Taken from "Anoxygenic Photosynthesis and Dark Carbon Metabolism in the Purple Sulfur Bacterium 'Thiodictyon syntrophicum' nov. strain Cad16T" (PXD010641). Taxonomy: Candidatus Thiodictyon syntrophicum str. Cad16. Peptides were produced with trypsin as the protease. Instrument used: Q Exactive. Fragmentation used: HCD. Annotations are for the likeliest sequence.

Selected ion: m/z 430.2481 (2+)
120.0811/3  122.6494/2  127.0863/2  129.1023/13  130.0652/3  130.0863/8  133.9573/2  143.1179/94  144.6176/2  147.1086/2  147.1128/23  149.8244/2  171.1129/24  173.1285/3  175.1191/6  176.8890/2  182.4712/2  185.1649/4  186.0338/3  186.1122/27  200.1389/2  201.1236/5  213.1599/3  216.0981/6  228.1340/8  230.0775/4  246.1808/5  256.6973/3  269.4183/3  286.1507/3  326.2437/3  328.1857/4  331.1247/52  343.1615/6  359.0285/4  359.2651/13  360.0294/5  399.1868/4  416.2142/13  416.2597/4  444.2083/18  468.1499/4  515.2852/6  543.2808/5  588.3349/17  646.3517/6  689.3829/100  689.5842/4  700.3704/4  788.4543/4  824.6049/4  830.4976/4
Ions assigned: y1 147.11; y2 246.18; y3 359.27; y5 588.33; y6 689.38; y7 788.45; b2 171.11; y1-H2O 129.10; y1-NH3 130.09; a2 143.12; internal VT-CO 173.13; internal LV-CO 185.16; internal VT 201.12; internal LV 213.16; internal TN 216.10; internal ND 230.08; internal DLV 328.19; internal TND 331.12; internal NDL 343.16; internal TNDL 444.21
Likeliest peptide: AVTNDLVK
Est. probability: 99%
Formula: C37H66N10O13
Calculated mass: 858.4811 Da
Error: +0.7 ppm
Backbone bonds with an ion: 6 of 7
Protein's organism: Candidatus Thiodictyon
Precursor neutral mass: 858.482 Da
Order not fixed by the main ion series: N4-D5